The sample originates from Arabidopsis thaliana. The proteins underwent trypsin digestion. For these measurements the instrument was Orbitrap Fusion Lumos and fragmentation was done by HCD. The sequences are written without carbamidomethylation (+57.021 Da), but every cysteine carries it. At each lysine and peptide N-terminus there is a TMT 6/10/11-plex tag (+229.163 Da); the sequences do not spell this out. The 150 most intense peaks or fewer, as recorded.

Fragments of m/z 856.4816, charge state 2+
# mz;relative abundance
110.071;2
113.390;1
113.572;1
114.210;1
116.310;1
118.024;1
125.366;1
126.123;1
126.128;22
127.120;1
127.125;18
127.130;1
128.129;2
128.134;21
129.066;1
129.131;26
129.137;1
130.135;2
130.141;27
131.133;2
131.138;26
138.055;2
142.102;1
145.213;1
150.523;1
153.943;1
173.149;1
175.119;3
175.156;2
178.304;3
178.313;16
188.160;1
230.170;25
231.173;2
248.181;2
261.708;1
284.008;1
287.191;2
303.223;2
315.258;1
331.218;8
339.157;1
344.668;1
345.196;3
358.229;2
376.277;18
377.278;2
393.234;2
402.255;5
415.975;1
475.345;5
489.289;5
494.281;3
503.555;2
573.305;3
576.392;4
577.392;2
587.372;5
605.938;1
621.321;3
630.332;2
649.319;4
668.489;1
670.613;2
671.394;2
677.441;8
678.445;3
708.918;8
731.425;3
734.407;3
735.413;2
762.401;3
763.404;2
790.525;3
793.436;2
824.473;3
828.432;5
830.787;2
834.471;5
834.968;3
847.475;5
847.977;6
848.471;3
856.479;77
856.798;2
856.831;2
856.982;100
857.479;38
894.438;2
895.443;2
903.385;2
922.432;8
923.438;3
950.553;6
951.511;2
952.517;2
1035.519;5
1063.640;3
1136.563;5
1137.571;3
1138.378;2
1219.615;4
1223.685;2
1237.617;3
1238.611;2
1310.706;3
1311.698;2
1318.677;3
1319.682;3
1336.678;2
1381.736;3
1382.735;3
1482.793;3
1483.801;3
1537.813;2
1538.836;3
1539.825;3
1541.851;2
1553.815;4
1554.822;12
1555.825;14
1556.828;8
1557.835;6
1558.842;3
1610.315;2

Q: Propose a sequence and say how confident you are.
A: TASCLCLTTVK
ID confidence: near certain

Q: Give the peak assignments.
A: [(126.123, "reporter ion"), (126.128, "reporter ion"), (127.120, "reporter ion"), (127.125, "reporter ion"), (127.130, "reporter ion"), (128.129, "reporter ion"), (128.134, "reporter ion"), (129.131, "reporter ion"), (129.137, "reporter ion"), (130.135, "reporter ion"), (130.141, "reporter ion"), (131.133, "reporter ion"), (131.138, "reporter ion"), (230.170, "intact tag"), (231.173, "intact tag isotope"), (303.223, "a1"), (331.218, "b1"), (376.277, "y1"), (377.278, "y1 isotope"), (402.255, "b2"), (475.345, "y2"), (489.289, "b3"), (576.392, "y3"), (577.392, "y3 isotope"), (621.321, "a4"), (649.319, "b4"), (677.441, "y4"), (678.445, "y4 isotope"), (734.407, "a5"), (735.413, "a5 isotope"), (762.401, "b5"), (763.404, "b5 isotope"), (790.525, "y5"), (847.475, "precursor-H2O++"), (847.977, "precursor-H2O++ isotope"), (848.471, "precursor-H2O++ 2nd isotope"), (856.479, "precursor++"), (856.982, "precursor++ isotope"), (857.479, "precursor++ 2nd isotope"), (894.438, "a6"), (895.443, "a6 isotope"), (922.432, "b6"), (923.438, "b6 isotope"), (950.553, "y6"), (1035.519, "b7"), (1063.640, "y7"), (1136.563, "b8"), (1137.571, "b8 isotope"), (1219.615, "b9-H2O"), (1237.617, "b9"), (1238.611, "b9 isotope"), (1310.706, "y9"), (1311.698, "y9 isotope"), (1318.677, "b10-H2O"), (1319.682, "b10-H2O isotope"), (1336.678, "b10"), (1381.736, "y10"), (1382.735, "y10 isotope")]

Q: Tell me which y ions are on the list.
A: y1, y2, y3, y4, y5, y6, y7, y9 and y10.